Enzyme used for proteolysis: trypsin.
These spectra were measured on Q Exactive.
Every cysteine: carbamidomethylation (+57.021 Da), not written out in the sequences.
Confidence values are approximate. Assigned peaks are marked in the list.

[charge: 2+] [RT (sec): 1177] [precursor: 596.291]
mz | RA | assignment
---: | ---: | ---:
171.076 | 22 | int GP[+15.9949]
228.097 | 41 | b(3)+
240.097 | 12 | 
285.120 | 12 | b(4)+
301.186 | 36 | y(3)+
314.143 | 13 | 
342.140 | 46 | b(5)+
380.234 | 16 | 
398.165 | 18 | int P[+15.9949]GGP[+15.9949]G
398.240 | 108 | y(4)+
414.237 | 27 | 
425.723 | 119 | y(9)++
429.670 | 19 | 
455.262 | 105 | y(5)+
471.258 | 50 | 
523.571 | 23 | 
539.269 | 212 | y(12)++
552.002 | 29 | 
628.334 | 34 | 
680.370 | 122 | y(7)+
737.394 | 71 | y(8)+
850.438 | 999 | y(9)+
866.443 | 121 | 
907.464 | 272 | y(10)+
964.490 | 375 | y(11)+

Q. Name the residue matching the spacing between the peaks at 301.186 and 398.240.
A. Difference 97.054, in line with proline (P) (residue mass 97.053).

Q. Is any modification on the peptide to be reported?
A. Yes, the following: oxidation on P3 and oxidation on P6.

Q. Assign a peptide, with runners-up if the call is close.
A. {"GGP[+15.9949]GGP[+15.9949]GPQGPPGK": "90%"}

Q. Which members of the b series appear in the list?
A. b3, b4 and b5.

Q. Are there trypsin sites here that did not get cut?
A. Missed sites: 0.

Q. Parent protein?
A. Collagen alpha-1(III) chain (COL3A1, P02461), residues 597 to 610.

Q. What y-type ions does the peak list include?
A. y3, y4, y5, y7, y8, y9, y10, y11 and y12.